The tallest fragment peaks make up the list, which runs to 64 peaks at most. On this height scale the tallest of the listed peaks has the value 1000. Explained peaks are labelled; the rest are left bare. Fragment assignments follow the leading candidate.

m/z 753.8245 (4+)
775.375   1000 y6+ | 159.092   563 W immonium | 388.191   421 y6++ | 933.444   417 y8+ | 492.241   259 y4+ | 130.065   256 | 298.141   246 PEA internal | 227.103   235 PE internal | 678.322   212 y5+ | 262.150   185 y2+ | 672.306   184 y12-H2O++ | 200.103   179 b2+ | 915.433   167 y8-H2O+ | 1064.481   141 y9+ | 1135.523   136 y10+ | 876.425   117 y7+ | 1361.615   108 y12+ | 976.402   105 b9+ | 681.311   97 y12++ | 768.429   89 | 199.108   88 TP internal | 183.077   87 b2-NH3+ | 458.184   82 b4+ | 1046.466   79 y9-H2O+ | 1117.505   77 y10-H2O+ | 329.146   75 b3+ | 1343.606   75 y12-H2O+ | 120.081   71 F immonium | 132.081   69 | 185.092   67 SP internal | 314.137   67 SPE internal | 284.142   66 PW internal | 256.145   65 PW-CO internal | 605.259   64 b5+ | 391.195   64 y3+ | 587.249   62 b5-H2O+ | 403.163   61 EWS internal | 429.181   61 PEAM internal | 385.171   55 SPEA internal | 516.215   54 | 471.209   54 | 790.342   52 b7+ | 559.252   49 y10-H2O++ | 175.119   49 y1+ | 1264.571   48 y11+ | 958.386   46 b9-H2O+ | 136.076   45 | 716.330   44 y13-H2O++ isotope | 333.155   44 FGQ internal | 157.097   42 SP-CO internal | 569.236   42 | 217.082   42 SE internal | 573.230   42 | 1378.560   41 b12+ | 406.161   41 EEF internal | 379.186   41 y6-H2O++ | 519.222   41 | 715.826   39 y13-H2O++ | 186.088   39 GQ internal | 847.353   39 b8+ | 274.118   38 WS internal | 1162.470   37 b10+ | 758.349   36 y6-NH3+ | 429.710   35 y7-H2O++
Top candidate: AQEEFGQGEWSEWSPEAMGTPWTESR
Est. probability: 0.99
Modifications: none
Intensity explained: 91%
Bond coverage: 21 of 25
Species: Homo sapiens
Order taken from the database: A1-Q2, G6-Q7, S11-E12, W13-S14

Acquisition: This one is from Homo sapiens. Protease: trypsin. Fragmentation | HCD.